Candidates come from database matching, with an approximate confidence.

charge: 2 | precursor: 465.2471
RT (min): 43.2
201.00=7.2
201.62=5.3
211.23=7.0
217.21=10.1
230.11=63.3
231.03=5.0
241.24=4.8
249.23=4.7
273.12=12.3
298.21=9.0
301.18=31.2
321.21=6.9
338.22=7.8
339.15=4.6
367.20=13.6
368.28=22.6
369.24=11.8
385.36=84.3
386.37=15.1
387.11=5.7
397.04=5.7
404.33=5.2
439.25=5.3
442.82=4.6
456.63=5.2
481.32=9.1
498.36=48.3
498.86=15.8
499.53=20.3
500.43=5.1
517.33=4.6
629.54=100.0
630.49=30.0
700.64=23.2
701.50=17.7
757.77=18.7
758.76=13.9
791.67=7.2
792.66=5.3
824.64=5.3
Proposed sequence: DGGAMIPIR [very high]
Modified residues: none
Calculated monoisotopic mass: 928.4800 Da
Matched intensity: 69%
Cleavages seen: 5 of 8
Neutral mass: 928.480 Da
Cleavage: one end was not made by the enzyme
Order not fixed by the main ion series: D1-G2, P7-R9
Ions assigned: 230.11 [b3]; 301.18 [b4]; 367.20 [y3-H2O]; 368.28 [y3-NH3]; 385.36 [y3]; 386.37 [y3 13C]; 404.33 [a5]; 481.32 [y4-NH3]; 498.36 [y4]; 517.33 [a6]; 629.54 [y5]; 630.49 [y5 13C]; 700.64 [y6]; 757.77 [y7]

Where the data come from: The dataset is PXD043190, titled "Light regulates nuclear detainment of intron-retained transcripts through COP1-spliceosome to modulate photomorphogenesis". Sample from Arabidopsis thaliana. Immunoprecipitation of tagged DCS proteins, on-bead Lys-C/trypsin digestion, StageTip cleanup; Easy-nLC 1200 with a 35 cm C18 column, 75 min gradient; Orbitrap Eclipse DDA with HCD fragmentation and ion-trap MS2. Sample conditions: genotype: DCS4 overexpression (Flag tag); treatment: immunoprecipitation bait DCS4 (Flag tag). Digest: trypsin. The fragments were produced by HCD. Fragments were measured at unit resolution, so match them within 0.5 m/z.